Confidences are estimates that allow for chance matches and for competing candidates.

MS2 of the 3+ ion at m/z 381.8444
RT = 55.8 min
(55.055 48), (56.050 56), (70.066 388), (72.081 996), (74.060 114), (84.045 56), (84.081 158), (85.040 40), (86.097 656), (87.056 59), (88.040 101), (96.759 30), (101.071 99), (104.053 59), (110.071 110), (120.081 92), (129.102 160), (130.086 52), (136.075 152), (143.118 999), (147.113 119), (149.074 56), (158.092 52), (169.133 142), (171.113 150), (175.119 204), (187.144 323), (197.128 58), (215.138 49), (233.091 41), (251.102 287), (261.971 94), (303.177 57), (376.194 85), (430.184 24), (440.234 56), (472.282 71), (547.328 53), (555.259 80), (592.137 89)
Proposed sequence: DYNPVDAHGR
Reliability: 0.90
Mods: none
Chemical formula: C48H70N16O17
Calculated monoisotopic mass: 1142.5105 Da
Matched intensity: 39%
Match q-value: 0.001
From protein: 5'-nucleotidase (TRIADDRAFT_31844, B3S9M9)
Observed mass: 1142.511 Da
Matched peaks: P immonium = 70.07, V immonium = 72.08, N immonium = 87.06, a1 = 88.04, H immonium = 110.07, Y immonium = 136.08, y1-NH3 = 158.09, y1 = 175.12, a2 = 251.10, y7++ = 376.19, y4 = 440.23, y5 = 555.26

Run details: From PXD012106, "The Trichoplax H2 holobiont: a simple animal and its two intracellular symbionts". Sample: Trichoplax sp. H2. The sample: material: whole animals. The digestion used trypsin. MS/MS on Q Exactive, fragmentation by HCD.